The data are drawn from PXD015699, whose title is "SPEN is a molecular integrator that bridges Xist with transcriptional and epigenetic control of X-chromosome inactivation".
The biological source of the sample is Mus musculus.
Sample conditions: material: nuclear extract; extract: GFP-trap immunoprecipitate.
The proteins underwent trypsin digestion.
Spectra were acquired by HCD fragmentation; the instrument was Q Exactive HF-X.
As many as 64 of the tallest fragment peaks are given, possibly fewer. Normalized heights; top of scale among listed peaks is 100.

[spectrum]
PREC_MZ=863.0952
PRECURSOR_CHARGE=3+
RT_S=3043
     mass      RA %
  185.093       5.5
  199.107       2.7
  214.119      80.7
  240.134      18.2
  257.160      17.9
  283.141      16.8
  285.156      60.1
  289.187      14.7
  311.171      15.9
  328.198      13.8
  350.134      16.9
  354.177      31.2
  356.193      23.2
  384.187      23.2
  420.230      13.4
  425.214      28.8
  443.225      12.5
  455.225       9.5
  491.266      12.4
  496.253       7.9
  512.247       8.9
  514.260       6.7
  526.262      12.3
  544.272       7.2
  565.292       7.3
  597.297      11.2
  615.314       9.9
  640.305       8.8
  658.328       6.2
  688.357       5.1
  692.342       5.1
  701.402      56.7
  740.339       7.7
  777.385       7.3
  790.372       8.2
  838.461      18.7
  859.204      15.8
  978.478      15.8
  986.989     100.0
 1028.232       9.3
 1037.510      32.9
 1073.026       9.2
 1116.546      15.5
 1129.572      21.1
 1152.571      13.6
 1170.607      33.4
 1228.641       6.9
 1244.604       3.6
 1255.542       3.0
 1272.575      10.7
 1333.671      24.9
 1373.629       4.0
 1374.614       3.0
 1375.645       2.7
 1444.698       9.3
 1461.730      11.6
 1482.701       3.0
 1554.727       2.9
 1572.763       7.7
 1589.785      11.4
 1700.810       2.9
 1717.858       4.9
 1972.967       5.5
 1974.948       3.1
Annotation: {"289.187": "y3", "420.230": "y4", "491.266": "y5", "701.402": "y7", "838.461": "y8", "1170.607": "y11", "1333.671": "y12", "1461.730": "y13", "1589.785": "y14", "1717.858": "y15", "1972.967": "y18", "986.989": "y18(2+)", "1037.510": "y19(2+)", "1073.026": "y20(2+)", "1116.546": "y21(2+)", "214.119": "b3", "285.156": "b4", "356.193": "b5", "443.225": "b6", "514.260": "b7", "615.314": "b8", "1444.698": "y13-17", "1572.763": "y14-17", "1700.810": "y15-17", "978.478": "y18-17(2+)", "425.214": "b6-18", "496.253": "b7-18", "597.297": "b8-18", "257.160": "a4", "328.198": "a5", "185.093": "internal PS", "199.107": "internal TP", "384.187": "internal PSAQ", "512.247": "internal PSAQQ", "640.305": "internal PSAQQQ"}
Best hit: AAAAASATPSAQQQYGFQHPLAMAAK
Est. probability: 99%
Modified residues: none
Elemental formula: C113H175N33O35S
Mass error: -0.4 ppm
Explained intensity: 72%
Cleavages seen: 16 of 25
Source protein: Splicing factor 1 (Sf1, D3YZC9)
Species: Mus musculus
Observed mass: 2586.264 Da